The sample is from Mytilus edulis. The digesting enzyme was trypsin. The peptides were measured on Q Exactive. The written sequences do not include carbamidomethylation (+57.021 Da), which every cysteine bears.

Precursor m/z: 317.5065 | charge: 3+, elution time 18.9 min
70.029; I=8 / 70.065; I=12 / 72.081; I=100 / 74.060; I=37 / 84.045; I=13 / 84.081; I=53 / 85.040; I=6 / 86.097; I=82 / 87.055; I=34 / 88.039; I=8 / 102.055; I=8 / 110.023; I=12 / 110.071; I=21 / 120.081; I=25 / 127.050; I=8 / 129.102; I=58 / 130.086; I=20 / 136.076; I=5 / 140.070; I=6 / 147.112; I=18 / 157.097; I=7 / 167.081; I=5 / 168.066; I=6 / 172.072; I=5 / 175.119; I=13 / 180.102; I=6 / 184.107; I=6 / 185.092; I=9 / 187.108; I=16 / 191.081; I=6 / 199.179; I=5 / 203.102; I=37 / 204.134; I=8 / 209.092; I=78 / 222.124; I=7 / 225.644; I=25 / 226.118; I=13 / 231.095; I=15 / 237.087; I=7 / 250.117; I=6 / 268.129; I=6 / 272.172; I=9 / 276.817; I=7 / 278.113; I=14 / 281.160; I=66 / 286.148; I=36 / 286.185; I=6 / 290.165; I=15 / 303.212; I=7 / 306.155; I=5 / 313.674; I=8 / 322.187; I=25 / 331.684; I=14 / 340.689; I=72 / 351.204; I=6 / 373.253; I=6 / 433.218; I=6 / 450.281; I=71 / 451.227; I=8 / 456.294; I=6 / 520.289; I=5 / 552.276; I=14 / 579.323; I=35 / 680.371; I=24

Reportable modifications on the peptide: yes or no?
No, there is none to report.

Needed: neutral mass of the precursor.
The value is 949.498 Da, the product of (m/z − 1.00728) and 3.

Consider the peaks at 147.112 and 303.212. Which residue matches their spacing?
Here the gap is 156.100, a match for arginine (R) with its residue mass of 156.101.

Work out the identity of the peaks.
y1 +K = 147.112; y1^2+ = 74.060; y2 +R = 303.212; y3 +F = 450.281; y3^2+ = 225.644; y4 +E = 579.323; y4^2+ = 290.165; y5 +T = 680.371; y5^2+ = 340.689; b2 +NG = 172.072; y1-H2O = 129.102; y1-NH3 = 130.086; y2-NH3 = 286.185; y4-H2O^2+ = 281.160; y5-H2O^2+ = 331.684; a1 = 87.055; GV internal = 157.097; TE-CO internal = 203.102; TE internal = 231.095; EFR internal = 433.218; Imm-V = 72.081; Imm-E-H2O = 84.045; Imm-K-NH3 = 84.081; Imm-E = 102.055; Imm-F = 120.081

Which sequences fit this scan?
NGVTEFRK
Confidence: confident, 99%